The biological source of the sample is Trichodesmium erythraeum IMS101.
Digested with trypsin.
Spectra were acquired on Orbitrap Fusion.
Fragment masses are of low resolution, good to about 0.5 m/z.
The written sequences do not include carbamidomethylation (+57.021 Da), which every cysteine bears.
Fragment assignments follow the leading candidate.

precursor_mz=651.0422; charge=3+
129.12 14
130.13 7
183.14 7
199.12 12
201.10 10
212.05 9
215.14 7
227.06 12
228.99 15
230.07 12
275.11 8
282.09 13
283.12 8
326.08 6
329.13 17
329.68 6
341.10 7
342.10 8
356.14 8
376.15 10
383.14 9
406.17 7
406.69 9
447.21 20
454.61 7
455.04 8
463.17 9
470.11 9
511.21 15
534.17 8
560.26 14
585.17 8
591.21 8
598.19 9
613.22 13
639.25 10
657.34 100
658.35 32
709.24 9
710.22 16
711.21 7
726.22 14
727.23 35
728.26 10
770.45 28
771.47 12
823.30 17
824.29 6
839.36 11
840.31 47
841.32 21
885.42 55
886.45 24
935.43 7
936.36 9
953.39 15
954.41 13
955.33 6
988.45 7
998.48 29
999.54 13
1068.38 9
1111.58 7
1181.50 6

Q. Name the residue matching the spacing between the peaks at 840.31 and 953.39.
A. Spacing 113.08 -> leucine or isoleucine (L/I), residue mass 113.08.

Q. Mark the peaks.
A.
y2 +KK 275.11
y3 +T 376.15
y4 +A 447.21
y5 +L 560.26
y6 +P 657.34
y6^2 329.13
y7 +L 770.45
y8 +D 885.42
y9 +I 998.48
y10 +I 1111.58
b2 +NP 212.05
b3 +E 341.10
b4 +E 470.11
b5 +K 598.19
b6 +E 727.23
b7 +I 840.31
b8 +I 953.39
b9^2 +I 534.17
b10 +D 1181.50
b10^2 591.21
b15^2 839.36
b6-H2O 709.24
b6-NH3 710.22
b7-NH3 823.30
b8-H2O 935.43
b8-NH3 936.36
y16^3 or y11^2 613.22
y6+i 658.35
b6-NH3+i 711.21
b6+i 728.26
y7+i 771.47
b7-NH3+i 824.29
b7+i 841.32
y8+i 886.45
y9+i 999.54

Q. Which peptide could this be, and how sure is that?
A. NPEEKEIIIDLPLATKK (99%)